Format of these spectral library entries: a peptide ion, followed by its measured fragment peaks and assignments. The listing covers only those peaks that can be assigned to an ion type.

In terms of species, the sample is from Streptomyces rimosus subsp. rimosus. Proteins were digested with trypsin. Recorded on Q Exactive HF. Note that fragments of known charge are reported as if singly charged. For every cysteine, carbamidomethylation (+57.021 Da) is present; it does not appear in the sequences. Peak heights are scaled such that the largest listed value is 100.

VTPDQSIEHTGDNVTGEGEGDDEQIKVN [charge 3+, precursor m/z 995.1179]
213.088 Th, 24 <internal PD>
228.171 Th, 7 <internal KV>
232.129 Th, 19 <y2>
242.187 Th, 15 <internal IK>
244.093 Th, 9 <internal DQ>
288.120 Th, 11 <internal TGE>
341.146 Th, 36 <internal PDQ>
343.199 Th, 12 <y3-NH3>
360.225 Th, 100 <y3>
373.137 Th, 10 <internal DEQ>
428.180 Th, 11 <internal PDQS>
473.309 Th, 25 <y4>
523.255 Th, 8 <b5-H2O>
584.344 Th, 6 <y5-NH3>
601.371 Th, 11 <y5>
670.306 Th, 11 <internal PDQSIE>
713.389 Th, 12 <y6-NH3>
730.416 Th, 16 <y6>
828.414 Th, 6 <y7-NH3>
960.464 Th, 6 <y8>
1017.488 Th, 39 <y9>
1146.530 Th, 11 <y10>
1169.536 Th, 8 <y22-H2O++>
1186.526 Th, 10 <y11-NH3>
1203.550 Th, 81 <y11>
1277.571 Th, 11 <y24-NH3++>
1332.608 Th, 15 <y12>
1372.598 Th, 15 <y13-NH3>
1376.607 Th, 66 <b26++>
1389.619 Th, 54 <y13>
1394.623 Th, 82 <b13>
1473.646 Th, 15 <y14-NH3>
1475.689 Th, 8 <b14-H2O>
1490.664 Th, 74 <y14>
1493.685 Th, 21 <b14>
2425.074 Th, 10 <y23-H2O>
2766.208 Th, 30 <y26-NH3>
2783.235 Th, 83 <y26>
Est. probability: 99%

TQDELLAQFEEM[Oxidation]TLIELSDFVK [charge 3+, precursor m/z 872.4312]
197.129 Th, 5 <y3++>
199.181 Th, 7 <internal LL-CO>
200.104 Th, 11 <internal AQ>
201.124 Th, 4 <internal LS>
215.140 Th, 12 <internal TL>
227.176 Th, 4 <internal LL>
230.114 Th, 22 <b2>
243.134 Th, 14 <internal EL>
244.094 Th, 4 <internal QD>
245.078 Th, 13 <internal DE>
246.182 Th, 9 <y2>
249.124 Th, 6 <internal FE-CO>
277.086 Th, 5 <internal EM[Oxidation]>
277.118 Th, 12 <internal FE>
345.141 Th, 16 <b3>
347.174 Th, 4 <internal AQF>
350.136 Th, 9 <internal SDF>
356.219 Th, 6 <internal ELL>
358.162 Th, 24 <internal DEL>
373.138 Th, 7 <internal QDE>
393.251 Th, 17 <y3>
445.191 Th, 5 <internal ELSD>
471.247 Th, 9 <internal DELL>
474.185 Th, 18 <b4>
508.279 Th, 16 <y4>
553.202 Th, 4 <internal FEEM[Oxidation]>
559.276 Th, 6 <a5>
569.257 Th, 10 <b5-H2O>
587.269 Th, 18 <b5>
595.311 Th, 34 <y5>
672.357 Th, 5 <a6>
682.346 Th, 10 <b6-H2O>
700.354 Th, 21 <b6>
708.394 Th, 37 <y6>
753.385 Th, 7 <b7-H2O>
771.392 Th, 11 <b7>
819.426 Th, 12 <y7-H2O>
837.438 Th, 72 <y7>
881.435 Th, 12 <b8-H2O>
899.451 Th, 19 <b8>
950.522 Th, 100 <y8>
1028.513 Th, 7 <b9-H2O>
1046.521 Th, 9 <b9>
1063.610 Th, 28 <y9>
1164.655 Th, 26 <y10>
1247.695 Th, 5 <y11-CH4SO>
1311.702 Th, 8 <y11>
1440.726 Th, 12 <y12>
1505.777 Th, 5 <y13-CH4SO>
1534.692 Th, 5 <b13-H2O>
1569.772 Th, 4 <y13>
1652.850 Th, 5 <y14-CH4SO>
1716.846 Th, 5 <y14>
Est. probability: 99%